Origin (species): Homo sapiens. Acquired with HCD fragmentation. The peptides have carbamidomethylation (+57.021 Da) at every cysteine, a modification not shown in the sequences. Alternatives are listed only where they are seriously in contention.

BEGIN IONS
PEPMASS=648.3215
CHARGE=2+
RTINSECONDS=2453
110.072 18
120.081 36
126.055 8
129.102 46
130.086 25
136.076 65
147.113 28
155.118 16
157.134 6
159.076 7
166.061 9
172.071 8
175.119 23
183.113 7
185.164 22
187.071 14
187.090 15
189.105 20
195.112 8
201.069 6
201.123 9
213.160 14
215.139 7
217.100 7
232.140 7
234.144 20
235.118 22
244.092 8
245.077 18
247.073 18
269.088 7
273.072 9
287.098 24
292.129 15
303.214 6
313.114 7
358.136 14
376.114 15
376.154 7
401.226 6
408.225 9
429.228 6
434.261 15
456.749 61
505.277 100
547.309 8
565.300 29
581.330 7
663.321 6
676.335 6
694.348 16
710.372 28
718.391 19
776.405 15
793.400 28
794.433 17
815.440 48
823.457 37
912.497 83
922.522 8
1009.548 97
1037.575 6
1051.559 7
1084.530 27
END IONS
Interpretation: DGNPPPHFSISK - 99%
PTMs: none | Molecular formula: C58H86N16O18 | Calculated monoisotopic mass: 1294.6306 Da | Precursor error: -1.7 ppm | Share of listed intensity explained: 54% | Bonds covered: 8 of 11 | Protein: Cell surface glycoprotein MUC18 (MCAM, P43121) | Residues: 275-286 | Measured neutral mass: 1294.628 Da
Interpreted peaks:
110.07: imm. H
120.08: imm. F
129.10: y1-H2O
130.09: y1-NH3
147.11: y1
172.07: GN internal
183.11: SI-H2O internal
195.11: PP internal
201.12: SI internal
234.14: y2
235.12: PH internal
269.09: b3-H2O
287.10: b3
408.23: y7++
429.23: PPPH internal
434.26: y4
456.75: y8++
505.28: y9++
581.33: y5
663.32: PPPHFS internal
718.39: y6
815.44: y7
912.50: y8
1009.55: y9